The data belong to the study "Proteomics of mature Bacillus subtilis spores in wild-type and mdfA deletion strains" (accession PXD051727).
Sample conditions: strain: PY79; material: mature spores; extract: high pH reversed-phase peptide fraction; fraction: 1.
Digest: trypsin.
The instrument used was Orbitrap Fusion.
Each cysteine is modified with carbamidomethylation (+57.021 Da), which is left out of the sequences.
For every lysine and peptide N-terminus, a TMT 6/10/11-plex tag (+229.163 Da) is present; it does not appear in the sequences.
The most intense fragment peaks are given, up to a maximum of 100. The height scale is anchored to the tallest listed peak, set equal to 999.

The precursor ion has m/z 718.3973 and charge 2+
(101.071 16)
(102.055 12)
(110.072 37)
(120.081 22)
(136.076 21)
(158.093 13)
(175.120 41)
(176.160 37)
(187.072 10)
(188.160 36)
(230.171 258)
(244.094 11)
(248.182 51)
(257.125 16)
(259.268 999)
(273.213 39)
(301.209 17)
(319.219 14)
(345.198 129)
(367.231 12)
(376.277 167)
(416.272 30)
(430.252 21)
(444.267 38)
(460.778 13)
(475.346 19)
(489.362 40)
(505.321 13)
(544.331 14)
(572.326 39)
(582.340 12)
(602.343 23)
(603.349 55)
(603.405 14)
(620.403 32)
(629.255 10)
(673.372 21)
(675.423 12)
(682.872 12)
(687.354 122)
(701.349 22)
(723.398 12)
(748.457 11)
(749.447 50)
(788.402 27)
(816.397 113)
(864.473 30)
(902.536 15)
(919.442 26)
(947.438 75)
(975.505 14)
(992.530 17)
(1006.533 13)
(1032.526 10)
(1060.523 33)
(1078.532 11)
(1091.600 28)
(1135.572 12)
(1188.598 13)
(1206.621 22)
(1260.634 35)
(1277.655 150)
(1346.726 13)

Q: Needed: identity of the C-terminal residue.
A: Lysine (K).

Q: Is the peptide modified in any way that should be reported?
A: Nope.

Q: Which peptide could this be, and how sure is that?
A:
#1 DVQDEMLK, probability 0.99

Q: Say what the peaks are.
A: [(376.277, "y1"), (489.362, "y2"), (620.403, "y3"), (749.447, "y4"), (864.473, "y5"), (992.530, "y6"), (1091.600, "y7"), (345.198, "b1"), (444.267, "b2"), (572.326, "b3"), (687.354, "b4"), (816.397, "b5"), (947.438, "b6"), (1060.523, "b7"), (975.505, "y6-NH3"), (416.272, "a2"), (544.331, "a3"), (788.402, "a5"), (919.442, "a6"), (1032.526, "a7"), (101.071, "Q immonium"), (102.055, "E immonium"), (230.171, "tag ion")]